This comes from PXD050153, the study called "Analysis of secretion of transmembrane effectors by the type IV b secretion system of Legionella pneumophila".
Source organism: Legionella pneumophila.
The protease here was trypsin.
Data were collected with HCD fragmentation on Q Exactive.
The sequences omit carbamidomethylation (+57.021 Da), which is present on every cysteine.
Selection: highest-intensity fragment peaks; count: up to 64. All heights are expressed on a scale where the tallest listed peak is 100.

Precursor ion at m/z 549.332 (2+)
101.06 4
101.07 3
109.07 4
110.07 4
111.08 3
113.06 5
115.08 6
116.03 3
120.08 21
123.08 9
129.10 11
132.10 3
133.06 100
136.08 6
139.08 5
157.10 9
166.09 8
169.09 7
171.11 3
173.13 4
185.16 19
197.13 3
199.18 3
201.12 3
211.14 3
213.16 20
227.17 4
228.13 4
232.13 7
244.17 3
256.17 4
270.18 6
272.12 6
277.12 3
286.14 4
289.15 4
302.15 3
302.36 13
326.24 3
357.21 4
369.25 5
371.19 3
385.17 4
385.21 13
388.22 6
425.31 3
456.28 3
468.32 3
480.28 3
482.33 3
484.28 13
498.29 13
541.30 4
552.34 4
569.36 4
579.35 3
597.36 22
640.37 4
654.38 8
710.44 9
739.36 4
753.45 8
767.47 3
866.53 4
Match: IVLGDVIVGVN
Posterior probability: 99%
Not ruled out: n/a
Molecular formula: C50H88N12O15
Monoisotopic mass: 1096.6492 Da
Backbone bonds with an ion: 8 of 10
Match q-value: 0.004
Measured neutral mass: 1096.649 Da
Assignments: y1 +N (133.06), y2 +V (232.13), y3 +G (289.15), y4 +V (388.22), b2 +IV (213.16), b3 +L (326.24), b5 +GD (498.29), b6 +V (597.36), b7 +I (710.44), b9 +VG (866.53), y1-NH3 (116.03), y3-NH3 (272.12), y4-NH3 (371.19), y5-NH3 (484.28), b5-H2O (480.28), b6-H2O (579.35), a2 (185.16), a6 (569.36), internal-VG-CO (129.10), internal-VG (157.10), internal-LG (171.11), internal-VGV (256.17), internal-VLG (270.18), internal-LGD (286.14), internal-VIVG (369.25), internal-VLGD (385.21)